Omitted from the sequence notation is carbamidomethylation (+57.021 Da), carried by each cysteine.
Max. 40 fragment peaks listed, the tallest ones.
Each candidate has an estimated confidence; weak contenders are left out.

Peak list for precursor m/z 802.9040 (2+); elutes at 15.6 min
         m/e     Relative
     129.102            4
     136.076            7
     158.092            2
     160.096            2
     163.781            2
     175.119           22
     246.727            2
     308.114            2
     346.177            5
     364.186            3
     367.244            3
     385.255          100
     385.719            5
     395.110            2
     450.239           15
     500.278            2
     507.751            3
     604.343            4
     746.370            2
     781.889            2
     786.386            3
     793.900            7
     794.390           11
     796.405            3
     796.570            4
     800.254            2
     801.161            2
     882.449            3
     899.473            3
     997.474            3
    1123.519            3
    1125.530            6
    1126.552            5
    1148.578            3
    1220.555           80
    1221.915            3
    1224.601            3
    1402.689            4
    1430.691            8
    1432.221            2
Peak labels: y1 +R at 175.119 | y3 +PI at 385.255 | y4 +D at 500.278 | y6++ +NR at 385.719 | y7 +E at 899.473 | y7++ at 450.239 | y8++ +D at 507.751 | y12++ at 746.370 | b3 +ISY at 364.186 | b10 at 1220.555 | b12 +PI at 1430.691 | y1-NH3 at 158.092 | y3-H2O at 367.244 | y7-NH3 at 882.449 | y8-NH3 at 997.474 | y9-NH3 at 1125.530 | y10-NH3 at 1224.601 | b3-H2O at 346.177 | a12 at 1402.689 | precursor-H2O++ at 793.900 | precursor-NH3++ at 794.390 | immonium Y at 136.076
Plausible peptides:
1. ISYVQDENRDPIR (99%)
Modified residues: none; Chemical formula: C68H109N21O24; Calculated mass: 1603.7954 Da; Mass error: -1.2 ppm; Matched intensity: 85%; Bond coverage: 8 of 12; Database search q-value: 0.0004; Source protein: Inner centromere protein (INCENP, Q9NQS7); Position in protein: 71-83; Protein's organism: Homo sapiens; Neutral mass: 1603.793 Da

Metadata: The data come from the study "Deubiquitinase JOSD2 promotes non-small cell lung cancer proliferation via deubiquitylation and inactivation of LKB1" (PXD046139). The specimen is from Homo sapiens. Recorded for this sample: material: cell lysate affinity pull-down. The protease here was trypsin. These are HCD spectra acquired on Q Exactive Plus.